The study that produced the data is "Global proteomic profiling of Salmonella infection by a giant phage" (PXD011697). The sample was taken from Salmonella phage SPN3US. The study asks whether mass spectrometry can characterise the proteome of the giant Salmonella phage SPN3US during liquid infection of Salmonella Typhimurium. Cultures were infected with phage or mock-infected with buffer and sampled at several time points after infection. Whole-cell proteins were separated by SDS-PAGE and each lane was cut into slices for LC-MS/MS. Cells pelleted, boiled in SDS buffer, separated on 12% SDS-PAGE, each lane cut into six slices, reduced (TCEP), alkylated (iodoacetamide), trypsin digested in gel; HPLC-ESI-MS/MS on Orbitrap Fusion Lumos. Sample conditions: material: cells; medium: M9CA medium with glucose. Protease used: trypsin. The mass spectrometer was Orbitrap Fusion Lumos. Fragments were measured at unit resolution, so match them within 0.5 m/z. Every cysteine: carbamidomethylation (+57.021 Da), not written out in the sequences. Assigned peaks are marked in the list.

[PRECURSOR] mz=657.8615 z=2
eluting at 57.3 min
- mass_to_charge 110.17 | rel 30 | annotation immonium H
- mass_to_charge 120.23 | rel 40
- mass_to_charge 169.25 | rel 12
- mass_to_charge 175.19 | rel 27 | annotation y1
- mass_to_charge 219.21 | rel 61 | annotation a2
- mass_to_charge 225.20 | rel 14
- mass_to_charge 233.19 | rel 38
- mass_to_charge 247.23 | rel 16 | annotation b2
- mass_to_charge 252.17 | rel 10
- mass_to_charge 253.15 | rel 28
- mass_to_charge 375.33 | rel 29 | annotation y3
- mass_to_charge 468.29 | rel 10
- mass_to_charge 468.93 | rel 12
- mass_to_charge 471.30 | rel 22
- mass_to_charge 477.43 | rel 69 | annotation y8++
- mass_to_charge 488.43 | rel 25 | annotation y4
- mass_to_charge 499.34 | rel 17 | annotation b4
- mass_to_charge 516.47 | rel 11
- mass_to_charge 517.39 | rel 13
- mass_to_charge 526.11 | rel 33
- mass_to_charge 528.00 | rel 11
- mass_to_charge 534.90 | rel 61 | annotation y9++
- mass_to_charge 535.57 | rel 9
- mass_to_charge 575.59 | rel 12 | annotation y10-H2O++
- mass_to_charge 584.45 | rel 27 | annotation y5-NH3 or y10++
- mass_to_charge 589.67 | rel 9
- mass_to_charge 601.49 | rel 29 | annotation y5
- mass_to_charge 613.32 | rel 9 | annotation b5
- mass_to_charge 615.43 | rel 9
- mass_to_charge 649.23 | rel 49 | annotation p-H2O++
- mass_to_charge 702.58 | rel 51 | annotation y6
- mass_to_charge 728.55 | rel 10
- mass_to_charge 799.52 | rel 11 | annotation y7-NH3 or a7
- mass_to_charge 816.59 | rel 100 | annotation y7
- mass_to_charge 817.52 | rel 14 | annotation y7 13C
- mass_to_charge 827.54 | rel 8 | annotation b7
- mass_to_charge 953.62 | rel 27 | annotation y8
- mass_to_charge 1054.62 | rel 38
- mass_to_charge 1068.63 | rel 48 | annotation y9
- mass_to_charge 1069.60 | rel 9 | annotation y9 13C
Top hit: FVDHNTLISLR
Match probability: 0.99
Mods: none | Mass error: -0.6 ppm | Share of listed intensity explained: 69% | Bond coverage: 8 of 10 | Source protein: Putative DNA-directed RNA polymerase beta' subunit (SPN3US_0035, G5DEC8) | Location: 649-659 | Taxon: Salmonella phage | Measured neutral mass: 1313.708 Da